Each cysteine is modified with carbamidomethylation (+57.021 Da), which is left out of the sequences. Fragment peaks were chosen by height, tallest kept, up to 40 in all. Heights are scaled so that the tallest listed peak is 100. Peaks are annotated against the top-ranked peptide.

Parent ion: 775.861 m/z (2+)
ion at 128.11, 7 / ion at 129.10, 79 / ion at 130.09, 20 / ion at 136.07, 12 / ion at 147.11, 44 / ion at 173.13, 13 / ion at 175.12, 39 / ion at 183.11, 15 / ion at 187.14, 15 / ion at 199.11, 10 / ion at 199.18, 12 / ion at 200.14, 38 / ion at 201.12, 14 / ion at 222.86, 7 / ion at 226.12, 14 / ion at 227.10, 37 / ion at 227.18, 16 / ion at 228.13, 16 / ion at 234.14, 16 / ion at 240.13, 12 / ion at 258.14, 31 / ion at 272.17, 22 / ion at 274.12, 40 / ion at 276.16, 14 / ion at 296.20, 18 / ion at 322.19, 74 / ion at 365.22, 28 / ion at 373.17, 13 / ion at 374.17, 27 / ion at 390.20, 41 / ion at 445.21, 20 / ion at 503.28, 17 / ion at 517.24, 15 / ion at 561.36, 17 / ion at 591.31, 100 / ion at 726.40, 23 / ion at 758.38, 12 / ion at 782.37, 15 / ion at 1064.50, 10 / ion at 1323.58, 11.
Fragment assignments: 147.11 (y1), 276.16 (y2), 782.37 (y6), 1323.58 (y10), 228.13 (b2), 129.10 (y1-H2O), 130.09 (y1-NH3), 258.14 (y2-H2O), 200.14 (a2), 136.07 (imm Y)
Peptide: NLQEFHSQYQEK (90%)
Bond coverage: 4 of 11
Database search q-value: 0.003
Measured neutral mass: 1549.707 Da

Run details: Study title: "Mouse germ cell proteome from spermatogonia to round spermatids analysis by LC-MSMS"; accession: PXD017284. In terms of species, the sample is from Mus musculus. Lysis in urea/thiourea/SDS buffer, DTT reduction, IAM alkylation, trypsin digestion; high-pH reversed-phase fractionation into five fractions; Ultimate 3000 nanoLC with Q Exactive HF data-dependent MS/MS. The sample: material: male germ cells; fraction: fraction 1. Digestion protease: trypsin. Instrument and fragmentation method: Q Exactive HF, HCD.